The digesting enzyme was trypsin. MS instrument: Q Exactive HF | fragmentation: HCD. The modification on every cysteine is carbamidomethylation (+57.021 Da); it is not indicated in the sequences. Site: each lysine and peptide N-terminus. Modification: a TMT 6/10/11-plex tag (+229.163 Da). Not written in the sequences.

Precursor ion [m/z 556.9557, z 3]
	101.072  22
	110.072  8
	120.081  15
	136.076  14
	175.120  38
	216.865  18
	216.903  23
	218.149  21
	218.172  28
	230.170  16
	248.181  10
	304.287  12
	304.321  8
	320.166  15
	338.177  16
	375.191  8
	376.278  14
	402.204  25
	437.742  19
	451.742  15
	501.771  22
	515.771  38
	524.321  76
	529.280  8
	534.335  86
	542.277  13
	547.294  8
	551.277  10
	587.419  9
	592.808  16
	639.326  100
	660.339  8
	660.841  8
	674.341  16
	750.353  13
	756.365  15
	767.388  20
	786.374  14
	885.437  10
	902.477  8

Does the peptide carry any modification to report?
No, there is none to report.

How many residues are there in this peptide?
Its length is 11 residues.

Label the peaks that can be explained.
175.120 → y1+
542.277 → y4+
639.326 → y5+
320.166 → y5++
767.388 → y6+
375.191 → y9+++
338.177 → b3++
402.204 → b4++
902.477 → b5+
451.742 → b5++
515.771 → b6++
592.808 → b8++
674.341 → b9++
750.353 → y6-NH3+
529.280 → b2-NH3+
786.374 → b4-NH3+
551.277 → precursor-NH3+++
101.072 → imm Q
120.081 → imm F
136.076 → imm Y
230.170 → cleaved tag

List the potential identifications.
{"RCEQVQPGYFR": "near certain, 99%"}